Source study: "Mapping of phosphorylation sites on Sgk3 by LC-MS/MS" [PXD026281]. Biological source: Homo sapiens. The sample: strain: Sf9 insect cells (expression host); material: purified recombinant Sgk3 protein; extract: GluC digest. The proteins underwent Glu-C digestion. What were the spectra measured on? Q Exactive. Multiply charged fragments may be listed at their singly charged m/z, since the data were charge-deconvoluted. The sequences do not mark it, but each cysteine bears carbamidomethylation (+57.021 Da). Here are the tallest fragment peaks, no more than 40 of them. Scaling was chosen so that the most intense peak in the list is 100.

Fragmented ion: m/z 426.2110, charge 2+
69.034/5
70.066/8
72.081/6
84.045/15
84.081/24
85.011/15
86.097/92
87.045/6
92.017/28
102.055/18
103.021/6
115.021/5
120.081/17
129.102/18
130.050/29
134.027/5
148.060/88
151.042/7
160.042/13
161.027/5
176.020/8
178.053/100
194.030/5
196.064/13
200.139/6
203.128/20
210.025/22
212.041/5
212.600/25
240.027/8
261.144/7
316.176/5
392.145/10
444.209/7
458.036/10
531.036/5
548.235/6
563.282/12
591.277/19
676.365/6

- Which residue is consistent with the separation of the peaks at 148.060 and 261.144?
  Peak-to-peak difference 113.084; matches leucine or isoleucine (L/I), residue mass 113.084.

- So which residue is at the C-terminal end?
  E, glutamate.

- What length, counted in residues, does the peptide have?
  The peptide is 7 residues long.

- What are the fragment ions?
  148.060 = y1, 261.144 = y2, 200.139 = b2, 444.209 = b4, 591.277 = b5, 130.050 = y1-H2O, 563.282 = a5, 392.145 = EDF internal, 84.045 = E-H2O immonium, 84.081 = K-NH3 immonium, 86.097 = L/I immonium, 102.055 = E immonium, 120.081 = F immonium

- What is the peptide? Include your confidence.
  1. AKEDFLE | near certain